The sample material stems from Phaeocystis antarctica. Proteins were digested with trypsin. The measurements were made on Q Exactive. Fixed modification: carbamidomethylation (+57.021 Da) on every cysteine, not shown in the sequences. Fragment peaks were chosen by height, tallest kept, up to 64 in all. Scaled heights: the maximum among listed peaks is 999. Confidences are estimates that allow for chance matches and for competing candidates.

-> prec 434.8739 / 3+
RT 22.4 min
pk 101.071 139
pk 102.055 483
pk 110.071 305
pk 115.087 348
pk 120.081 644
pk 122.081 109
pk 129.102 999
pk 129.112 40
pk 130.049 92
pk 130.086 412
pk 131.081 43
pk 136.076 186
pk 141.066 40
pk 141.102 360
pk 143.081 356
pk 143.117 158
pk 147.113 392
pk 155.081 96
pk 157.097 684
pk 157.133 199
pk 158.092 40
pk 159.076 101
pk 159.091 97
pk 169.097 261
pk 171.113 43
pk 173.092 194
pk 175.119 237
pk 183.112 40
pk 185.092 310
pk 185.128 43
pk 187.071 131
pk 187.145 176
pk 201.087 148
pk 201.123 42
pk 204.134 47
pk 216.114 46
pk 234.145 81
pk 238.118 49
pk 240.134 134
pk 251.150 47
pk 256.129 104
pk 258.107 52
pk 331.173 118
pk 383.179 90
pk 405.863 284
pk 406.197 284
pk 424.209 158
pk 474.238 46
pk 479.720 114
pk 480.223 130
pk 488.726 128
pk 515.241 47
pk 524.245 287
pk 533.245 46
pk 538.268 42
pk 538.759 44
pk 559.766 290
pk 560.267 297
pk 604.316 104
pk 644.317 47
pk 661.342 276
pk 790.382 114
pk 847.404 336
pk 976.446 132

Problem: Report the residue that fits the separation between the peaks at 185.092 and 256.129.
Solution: gap=71.037; residue=alanine (A); residue mass=71.037

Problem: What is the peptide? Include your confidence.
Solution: SPAAEGEGWRDK
Est. probability: 99%

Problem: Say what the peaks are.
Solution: {"y(1)-H2O": 129.102, "a(2)": 157.097, "imm. E": 102.055, "y(1)-NH3": 130.086, "y(1)": 147.113, "y(7)": 847.404, "b(2)": 185.092, "y(10)++ isotope": 560.267, "y(10)++": 559.766, "y(9)++": 524.245, "y(11)+++ isotope": 406.197, "y(11)+++": 405.863, "y(5)": 661.342, "y(7)++": 424.209, "internal PAA": 240.134, "y(8)": 976.446, "y(8)-H2O++ isotope": 480.223, "y(8)++": 488.726, "y(5)++": 331.173, "y(8)-H2O++": 479.720, "y(6)": 790.382, "y(4)": 604.316, "b(3)": 256.129, "imm. W": 159.091, "internal AEG": 258.107, "b(3)-H2O": 238.118, "y(5)-NH3": 644.317, "y(9)-H2O++": 515.241, "imm. R": 129.112}